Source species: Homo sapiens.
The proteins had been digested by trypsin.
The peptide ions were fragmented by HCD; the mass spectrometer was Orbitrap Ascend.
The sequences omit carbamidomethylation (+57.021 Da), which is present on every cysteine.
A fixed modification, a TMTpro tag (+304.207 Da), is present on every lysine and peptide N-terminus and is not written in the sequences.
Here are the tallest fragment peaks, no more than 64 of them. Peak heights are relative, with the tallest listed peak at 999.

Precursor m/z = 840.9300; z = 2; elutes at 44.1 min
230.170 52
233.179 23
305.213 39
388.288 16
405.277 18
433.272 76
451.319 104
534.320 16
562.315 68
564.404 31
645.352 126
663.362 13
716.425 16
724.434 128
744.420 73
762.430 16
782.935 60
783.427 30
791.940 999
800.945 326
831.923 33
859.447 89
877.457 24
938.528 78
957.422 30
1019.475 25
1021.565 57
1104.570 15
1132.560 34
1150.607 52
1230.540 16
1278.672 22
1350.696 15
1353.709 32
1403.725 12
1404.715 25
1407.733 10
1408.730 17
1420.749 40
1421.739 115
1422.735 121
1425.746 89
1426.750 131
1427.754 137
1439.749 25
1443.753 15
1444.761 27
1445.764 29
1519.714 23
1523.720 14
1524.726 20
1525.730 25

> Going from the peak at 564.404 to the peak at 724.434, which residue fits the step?
The spacing comes out at 160.030. That corresponds to cysteine (C) with carbamidomethylation, residue mass 160.031.

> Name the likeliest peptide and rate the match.
QET[Phospho]VDCLK
Conf.: near certain

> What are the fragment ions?
y(1) at 451.319 | y(2) at 564.404 | y(3) at 724.434 | y(5) at 938.528 | b(1) at 433.272 | b(2) at 562.315 | b(5) at 957.422 | b(7) at 1230.540 | y(6)-H3PO4 at 1021.565 | y(7)-H3PO4 at 1150.607 | b(3)-H3PO4 at 645.352 | b(4)-H3PO4 at 744.420 | b(5)-H3PO4 at 859.447 | b(6)-H3PO4 at 1019.475 | b(7)-H3PO4 at 1132.560 | a(1) at 405.277 | a(2) at 534.320 | precursor-H3PO4^2 at 791.940 | precursor-H2O^2 at 831.923 | cleaved tag at 305.213

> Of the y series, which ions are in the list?
y1, y2, y3 and y5.

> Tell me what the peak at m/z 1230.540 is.
Ion: b(7). m/z: 1230.540. Corresponds to the first 7 residues (QETVDCL), charge 1+.

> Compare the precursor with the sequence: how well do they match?
The calculated m/z comes out at 840.9298, for an error of +0.2 ppm.

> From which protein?
Calcium/calmodulin-dependent protein kinase type II subunit delta (CAMK2D, Q13557), residues 285 to 292; number of other genes with the same peptide: 1.